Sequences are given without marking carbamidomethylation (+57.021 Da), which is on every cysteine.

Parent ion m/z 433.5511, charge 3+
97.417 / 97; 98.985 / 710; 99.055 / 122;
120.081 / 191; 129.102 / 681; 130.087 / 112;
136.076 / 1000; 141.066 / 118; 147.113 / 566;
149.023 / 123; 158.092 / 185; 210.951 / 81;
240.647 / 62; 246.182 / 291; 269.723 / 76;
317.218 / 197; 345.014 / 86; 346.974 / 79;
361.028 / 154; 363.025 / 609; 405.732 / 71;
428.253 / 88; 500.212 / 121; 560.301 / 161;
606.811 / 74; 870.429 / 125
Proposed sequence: NADKFYDQAVK (prob. 0.99)
Mods: none; Elemental formula: C58H87N15O19; Calculated mass: 1297.6303 Da; Bond coverage: 5 of 10; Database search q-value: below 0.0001; Taxon: Nitrososphaera viennensis; Observed mass: 1297.631 Da; Residues the ladder does not order: N1-K4, F5-Y6, D7-Q8
Peak annotations: [(147.11, "y1"), (246.18, "y2"), (317.22, "y3"), (560.30, "y5"), (870.43, "y7"), (129.10, "y1-H2O"), (130.09, "y1-NH3"), (428.25, "y4-NH3"), (158.09, "a2"), (120.08, "imm(F)"), (136.08, "imm(Y)")]

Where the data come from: Sample source (organism): Nitrososphaera viennensis EN76. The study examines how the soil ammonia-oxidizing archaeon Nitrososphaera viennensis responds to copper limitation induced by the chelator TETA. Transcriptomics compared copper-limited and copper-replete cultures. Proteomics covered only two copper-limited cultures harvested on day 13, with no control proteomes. Digestion: trypsin. The peptides were measured on Q Exactive Plus. Note that fragments of known charge are reported as if singly charged.